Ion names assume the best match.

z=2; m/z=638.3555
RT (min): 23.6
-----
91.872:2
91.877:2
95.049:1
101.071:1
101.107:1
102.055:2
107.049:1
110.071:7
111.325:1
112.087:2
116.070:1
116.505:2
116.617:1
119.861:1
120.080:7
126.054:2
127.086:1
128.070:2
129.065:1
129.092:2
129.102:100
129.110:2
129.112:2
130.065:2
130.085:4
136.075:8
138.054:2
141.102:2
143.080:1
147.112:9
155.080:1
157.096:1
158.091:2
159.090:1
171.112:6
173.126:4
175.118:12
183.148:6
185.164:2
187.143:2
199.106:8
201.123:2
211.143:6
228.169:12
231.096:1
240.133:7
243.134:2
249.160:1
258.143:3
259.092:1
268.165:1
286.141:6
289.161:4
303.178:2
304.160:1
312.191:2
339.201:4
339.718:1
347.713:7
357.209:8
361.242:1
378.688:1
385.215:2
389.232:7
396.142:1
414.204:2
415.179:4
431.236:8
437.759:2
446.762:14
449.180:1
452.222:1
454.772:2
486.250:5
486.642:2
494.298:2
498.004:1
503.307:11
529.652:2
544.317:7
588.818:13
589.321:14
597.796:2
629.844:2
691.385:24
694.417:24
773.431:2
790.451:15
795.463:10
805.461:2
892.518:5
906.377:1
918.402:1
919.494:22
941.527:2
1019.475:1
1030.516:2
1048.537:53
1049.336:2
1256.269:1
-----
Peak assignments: 175.118 is y1 +R | 303.178 is y2 +Q | 431.236 is y3 +Q | 544.317 is y4 +I | 691.385 is y5 +F | 790.451 is y6 +V | 919.494 is y7 +E | 1048.537 is y8 +E | 588.818 is y9^2+ +K | 228.169 is b2 +VK | 357.209 is b3 +E | 486.250 is b4 +E | 158.091 is y1-NH3 | 414.204 is y3-NH3 | 773.431 is y6-NH3 | 1030.516 is y8-H2O | 211.143 is b2-NH3 | 339.201 is b3-H2O | 629.844 is prec-NH3^2+ | 101.071 is imm Q | 101.107 is imm K | 102.055 is imm E | 112.087 is imm R-NH3 | 120.080 is imm F | 129.112 is imm R | 589.321 is y9^2+ iso1
Peptide: VKEEVFIQQR - 99%
PTMs: none
Formula: C57H94N16O17
Monoisotopic mass: 1274.6983 Da
Matched intensity: 41%
Bond coverage: 9 of 9
Source protein: von Willebrand factor (VWF, P04275)
Position in protein: 2536-2545
Observed mass: 1274.696 Da

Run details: The origin of the sample is Homo sapiens. Pathological Tau was isolated from post-mortem brain tissue of people with different tauopathies to find disease-specific molecular features. This subset compares progressive supranuclear palsy, corticobasal degeneration and Pick's disease in one brain region (Brodmann area 39). The peptides come from proteins digested with trypsin. Acquisition details: instrument Q Exactive HF, fragmentation HCD.